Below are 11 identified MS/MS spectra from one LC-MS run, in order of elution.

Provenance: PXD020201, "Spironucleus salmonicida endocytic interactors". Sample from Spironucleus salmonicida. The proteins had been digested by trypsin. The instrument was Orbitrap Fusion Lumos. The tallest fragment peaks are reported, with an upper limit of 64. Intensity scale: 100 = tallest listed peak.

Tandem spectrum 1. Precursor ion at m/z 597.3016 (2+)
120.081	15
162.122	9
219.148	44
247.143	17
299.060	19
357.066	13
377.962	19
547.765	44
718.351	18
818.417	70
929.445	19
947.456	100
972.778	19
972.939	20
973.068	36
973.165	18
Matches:
- VFEGERPMTK [high, 90%]
Calculated monoisotopic mass: 1192.5910 Da
Precursor mass error: -2.0 ppm
Bonds covered: 4 of 9
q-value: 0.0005
Neutral mass: 1192.589 Da
Peaks accounted for:
947.456 y8
818.417 y7
547.765 y9++
219.148 a2
929.445 y8-H2O
718.351 b6
247.143 b2
120.081 F immonium

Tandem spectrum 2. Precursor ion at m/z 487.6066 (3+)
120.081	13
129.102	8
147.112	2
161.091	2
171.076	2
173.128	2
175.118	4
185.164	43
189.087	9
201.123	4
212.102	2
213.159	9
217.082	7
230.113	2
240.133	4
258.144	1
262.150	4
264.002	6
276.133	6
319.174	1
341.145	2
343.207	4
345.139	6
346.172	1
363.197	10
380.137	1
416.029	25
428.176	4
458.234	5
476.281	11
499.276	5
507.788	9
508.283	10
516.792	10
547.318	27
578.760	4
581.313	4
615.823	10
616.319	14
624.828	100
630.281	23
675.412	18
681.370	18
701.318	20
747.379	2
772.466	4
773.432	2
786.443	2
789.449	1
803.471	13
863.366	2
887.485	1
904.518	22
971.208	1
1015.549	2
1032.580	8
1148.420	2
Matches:
- VISEQTQKALTSR [very high, 99%]
Calculated monoisotopic mass: 1459.7995 Da
Precursor mass error: -1.0 ppm
Bonds covered: 12 of 12
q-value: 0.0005
Organism: Spironucleus salmonicida
Neutral mass: 1459.798 Da
Peaks accounted for:
624.828 y11++
185.164 a2
547.318 y5
904.518 y8
675.412 y6
681.370 y12++
616.319 y11-NH3++
803.471 y7
476.281 y4
363.197 y3
508.283 y9-NH3++
615.823 y11-H2O++
516.792 y9++
213.159 b2
507.788 y9-H2O++
189.087 internal TS
1032.580 y9
217.082 internal SE
345.139 internal SEQ
581.313 y10++
175.118 y1
201.123 internal IS
262.150 y2
230.113 internal QT
173.128 internal IS-CO
171.076 internal TS-H2O
1015.549 y9-NH3
786.443 y7-NH3
161.091 internal TS-CO
212.102 internal QT-H2O
887.485 y8-NH3
346.172 y3-NH3

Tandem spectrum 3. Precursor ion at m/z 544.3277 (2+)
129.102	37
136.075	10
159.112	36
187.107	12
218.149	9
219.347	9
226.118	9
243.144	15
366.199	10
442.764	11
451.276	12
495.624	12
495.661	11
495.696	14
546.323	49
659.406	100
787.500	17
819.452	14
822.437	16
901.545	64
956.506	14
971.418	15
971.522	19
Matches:
- SVNKISLQAK [very high, 99%]
Calculated monoisotopic mass: 1086.6397 Da
Precursor mass error: +1.0 ppm
Bonds covered: 5 of 9
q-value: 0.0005
Neutral mass: 1086.641 Da
Peaks accounted for:
659.406 y6
901.545 y8
546.323 y5
129.102 y1-H2O
159.112 a2
787.500 y7
243.144 internal NK
451.276 y8++
187.107 b2
442.764 y8-NH3++
218.149 y2

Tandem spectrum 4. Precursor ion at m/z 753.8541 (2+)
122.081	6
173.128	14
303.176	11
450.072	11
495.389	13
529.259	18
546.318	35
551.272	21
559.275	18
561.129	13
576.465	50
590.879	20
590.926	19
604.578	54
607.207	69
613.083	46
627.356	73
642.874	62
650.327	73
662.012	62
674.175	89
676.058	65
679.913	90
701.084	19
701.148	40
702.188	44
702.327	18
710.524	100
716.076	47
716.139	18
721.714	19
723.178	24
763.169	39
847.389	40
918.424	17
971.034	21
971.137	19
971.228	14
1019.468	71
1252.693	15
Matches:
- SLTDATADSNVEQR [high, 90%]
Calculated monoisotopic mass: 1505.6958 Da
Precursor mass error: -1.4 ppm
Bonds covered: 4 of 13
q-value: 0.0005
Neutral mass: 1505.694 Da
Peaks accounted for:
1019.468 y9
847.389 y7
918.424 y8
173.128 a2
303.176 y2

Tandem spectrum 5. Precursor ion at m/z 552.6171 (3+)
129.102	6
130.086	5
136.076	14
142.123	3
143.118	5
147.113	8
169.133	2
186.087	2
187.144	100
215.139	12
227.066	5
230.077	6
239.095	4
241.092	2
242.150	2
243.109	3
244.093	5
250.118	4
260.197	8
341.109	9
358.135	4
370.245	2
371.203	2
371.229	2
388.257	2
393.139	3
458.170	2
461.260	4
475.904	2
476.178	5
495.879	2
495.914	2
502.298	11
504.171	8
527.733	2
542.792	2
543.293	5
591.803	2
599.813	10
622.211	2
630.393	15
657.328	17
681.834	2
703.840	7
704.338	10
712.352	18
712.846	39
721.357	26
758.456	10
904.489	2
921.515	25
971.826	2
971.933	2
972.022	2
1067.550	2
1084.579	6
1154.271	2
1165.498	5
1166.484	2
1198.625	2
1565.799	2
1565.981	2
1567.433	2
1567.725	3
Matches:
- TLQDNYYQKNQLK [very high, 99%]
Calculated monoisotopic mass: 1654.8315 Da
Precursor mass error: -1.2 ppm
Bonds covered: 11 of 12
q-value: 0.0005
Organism: Spironucleus salmonicida
Neutral mass: 1654.829 Da
Peaks accounted for:
187.144 a2
712.846 y11-NH3++
721.357 y11++
921.515 y7
712.352 y11-H2O++
657.328 y10++
630.393 y5
136.076 Y immonium
215.139 b2
502.298 y4
599.813 y9++
758.456 y6
260.197 y2
147.113 y1
129.102 y1-H2O
230.077 internal DN
1084.579 y8
244.093 internal QD
130.086 y1-NH3
358.135 internal QDN
461.260 y7++
393.139 internal DNY
243.109 internal NQ
1198.625 y9
542.792 y8++
370.245 y3-H2O
242.150 internal LQ
371.229 y3-NH3
1067.550 y8-NH3
388.257 y3
371.203 internal QKN
904.489 y7-NH3

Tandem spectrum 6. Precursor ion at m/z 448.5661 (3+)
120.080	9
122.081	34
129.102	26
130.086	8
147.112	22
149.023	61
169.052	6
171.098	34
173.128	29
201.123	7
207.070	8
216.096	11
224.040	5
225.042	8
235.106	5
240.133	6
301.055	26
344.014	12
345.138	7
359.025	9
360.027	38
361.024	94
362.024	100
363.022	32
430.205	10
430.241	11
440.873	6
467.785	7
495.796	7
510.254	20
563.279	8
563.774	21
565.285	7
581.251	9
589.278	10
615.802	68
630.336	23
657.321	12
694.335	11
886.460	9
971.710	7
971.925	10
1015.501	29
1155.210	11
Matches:
- ISQETKFSFEK [very high, 99%]
Calculated monoisotopic mass: 1342.6769 Da
Precursor mass error: -0.3 ppm
Bonds covered: 7 of 10
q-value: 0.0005
Organism: Spironucleus salmonicida
Neutral mass: 1342.676 Da
Peaks accounted for:
615.802 y10++
1015.501 y8
173.128 a2
129.102 y1-H2O
147.112 y1
563.774 y9-NH3++
510.254 y4
657.321 y5
120.080 F immonium
886.460 y7
563.279 y9-H2O++
130.086 y1-NH3
345.138 internal SQE
201.123 b2

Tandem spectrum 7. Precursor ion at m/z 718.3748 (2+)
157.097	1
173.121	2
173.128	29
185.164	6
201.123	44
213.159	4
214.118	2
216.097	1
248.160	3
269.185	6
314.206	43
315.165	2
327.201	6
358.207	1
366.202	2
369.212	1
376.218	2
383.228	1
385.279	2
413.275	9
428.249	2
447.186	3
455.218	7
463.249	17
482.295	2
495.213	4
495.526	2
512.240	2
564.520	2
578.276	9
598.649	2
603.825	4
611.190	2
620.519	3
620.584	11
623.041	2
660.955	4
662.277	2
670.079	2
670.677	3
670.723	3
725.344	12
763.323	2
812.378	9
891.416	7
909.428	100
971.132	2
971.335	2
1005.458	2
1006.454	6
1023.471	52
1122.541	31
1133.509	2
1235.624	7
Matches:
- SLIVNPSFDSQTK [very high, 99%]
Calculated monoisotopic mass: 1434.7355 Da
Precursor mass error: -0.3 ppm
Bonds covered: 10 of 12
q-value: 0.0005
Organism: Spironucleus salmonicida
Neutral mass: 1434.735 Da
Peaks accounted for:
909.428 y8
1023.471 y9
201.123 b2
314.206 b3
1122.541 y10
173.128 a2
463.249 y4
725.344 y6
578.276 y5
812.378 y7
413.275 b4
891.416 y8-H2O
455.218 y8++
1235.624 y11
185.164 internal IV-CO
1006.454 y9-NH3
327.201 internal IVN
213.159 internal IV
447.186 internal PSFD
248.160 y2
1005.458 y9-H2O
214.118 internal VN
662.277 internal PSFDSQ
376.218 y3
512.240 y9++
385.279 a4
358.207 y3-H2O
216.097 internal SQ

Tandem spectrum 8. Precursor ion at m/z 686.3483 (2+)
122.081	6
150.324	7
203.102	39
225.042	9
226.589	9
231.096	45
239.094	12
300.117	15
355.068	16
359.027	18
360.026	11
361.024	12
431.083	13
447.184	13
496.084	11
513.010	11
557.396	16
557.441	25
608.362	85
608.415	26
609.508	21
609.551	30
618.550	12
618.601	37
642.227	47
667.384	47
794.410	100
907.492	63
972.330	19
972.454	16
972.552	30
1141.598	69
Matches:
- TESFITQNIYR [high, 90%]
Calculated monoisotopic mass: 1370.6830 Da
Precursor mass error: -0.7 ppm
Bonds covered: 3 of 10
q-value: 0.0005
Organism: Spironucleus salmonicida
Neutral mass: 1370.682 Da
Peaks accounted for:
794.410 y6
1141.598 y9
907.492 y7
231.096 b2
203.102 a2
300.117 b3-H2O
447.184 b4-H2O

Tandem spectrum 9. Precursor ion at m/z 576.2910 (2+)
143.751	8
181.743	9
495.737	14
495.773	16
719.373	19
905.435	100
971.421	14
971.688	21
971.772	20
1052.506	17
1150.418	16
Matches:
- VFDAMAELQK [high, 90%]
Calculated monoisotopic mass: 1150.5692 Da
Precursor mass error: -1.6 ppm
Bonds covered: 3 of 9
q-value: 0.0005
Neutral mass: 1150.567 Da
Peaks accounted for:
905.435 y8
719.373 y6
1052.506 y9

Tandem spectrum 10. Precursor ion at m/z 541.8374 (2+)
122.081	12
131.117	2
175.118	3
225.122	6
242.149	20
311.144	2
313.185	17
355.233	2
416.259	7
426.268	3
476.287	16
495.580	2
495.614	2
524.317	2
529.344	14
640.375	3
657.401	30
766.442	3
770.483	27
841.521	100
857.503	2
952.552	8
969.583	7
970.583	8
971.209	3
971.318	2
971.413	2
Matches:
- IQAIQLLQR [very high, 99%]
Calculated monoisotopic mass: 1081.6608 Da
Precursor mass error: -0.5 ppm
Bonds covered: 7 of 8
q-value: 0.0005
Organism: Spironucleus salmonicida
Neutral mass: 1081.660 Da
Peaks accounted for:
841.521 y7
657.401 y5
770.483 y6
242.149 b2
313.185 b3
529.344 y4
952.552 y8-NH3
970.583 y8 M+1
416.259 y3
969.583 y8
225.122 b2-NH3
640.375 y5-NH3
175.118 y1
426.268 b4
355.233 internal IQL

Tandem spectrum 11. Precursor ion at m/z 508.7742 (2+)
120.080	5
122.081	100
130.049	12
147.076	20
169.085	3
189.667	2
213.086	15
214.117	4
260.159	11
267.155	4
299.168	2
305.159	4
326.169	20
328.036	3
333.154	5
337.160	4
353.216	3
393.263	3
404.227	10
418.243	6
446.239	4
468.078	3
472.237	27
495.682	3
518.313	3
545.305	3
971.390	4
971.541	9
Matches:
- VGGAFLPDLQ [high, 90%]
Calculated monoisotopic mass: 1015.5338 Da
Precursor mass error: +0.0 ppm
Bonds covered: 4 of 9
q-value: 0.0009
Organism: Spironucleus salmonicida
Neutral mass: 1015.534 Da
Peaks accounted for:
472.237 y4
326.169 internal LPD
147.076 y1
130.049 y1-NH3
260.159 y2
120.080 F immonium
333.154 internal GGAF
214.117 b3
545.305 b6